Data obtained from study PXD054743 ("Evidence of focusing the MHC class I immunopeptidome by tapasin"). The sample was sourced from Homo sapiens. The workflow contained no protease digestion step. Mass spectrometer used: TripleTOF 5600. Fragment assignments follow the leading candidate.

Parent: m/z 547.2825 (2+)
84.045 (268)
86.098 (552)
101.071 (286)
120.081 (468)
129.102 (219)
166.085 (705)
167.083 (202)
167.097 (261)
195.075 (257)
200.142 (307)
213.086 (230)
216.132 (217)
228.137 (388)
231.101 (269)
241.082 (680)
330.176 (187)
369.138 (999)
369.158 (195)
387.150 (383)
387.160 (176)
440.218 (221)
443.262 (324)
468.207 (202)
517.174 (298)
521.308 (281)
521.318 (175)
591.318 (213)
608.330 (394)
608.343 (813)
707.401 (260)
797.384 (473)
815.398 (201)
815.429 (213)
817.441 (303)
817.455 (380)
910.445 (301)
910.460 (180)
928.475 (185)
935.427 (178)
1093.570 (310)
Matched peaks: 84.045 -> imm. E-H2O | 86.098 -> imm. L/I | 101.071 -> imm. Q | 120.081 -> imm. F | 166.085 -> y1 | 216.132 -> int SK | 231.101 -> a2 | 241.082 -> b2-H2O | 330.176 -> int SKN | 369.138 -> b3-H2O | 387.150 -> b3 | 443.262 -> int QVSK | 468.207 -> b4-H2O | 521.308 -> y4 | 591.318 -> y5-NH3 | 608.343 -> y5 | 707.401 -> y6 | 797.384 -> b7-H2O | 815.398 -> b7 | 817.455 -> y7-H2O | 910.460 -> b8-H2O | 928.475 -> b8
Best candidate: EEQVSKNLF (prob. 99%)
Monoisotopic mass: 1092.5451 Da; Mass error: +4.8 ppm; Intensity explained: 65%; Cleavages seen: 5 of 8; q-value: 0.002; Protein match: F-BAR domain only protein 1 (FCHO1, O14526); Residues: 428-436; Species: Homo sapiens